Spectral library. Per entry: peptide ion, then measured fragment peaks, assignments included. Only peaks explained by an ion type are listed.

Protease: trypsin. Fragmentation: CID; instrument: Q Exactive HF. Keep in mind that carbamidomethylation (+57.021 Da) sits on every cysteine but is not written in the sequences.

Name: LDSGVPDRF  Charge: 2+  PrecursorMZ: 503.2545
534.267 1000 y4
86.097 978 imm. L/I
777.389 500 y7
322.187 256 y2
229.118 244 b2
201.124 210 a2
892.417 196 y8
690.355 171 y6
72.081 163 imm. V
517.241 144 y4-NH3
242.077 78 int. DSG-H2O
355.161 77 b4-H2O
874.404 73 y8-H2O
633.336 69 y5
260.090 57 int. DSG
70.066 53 imm. P
369.188 52 int. PDR
359.156 52 int. DSGV
120.081 37 imm. F
Confidence: 99%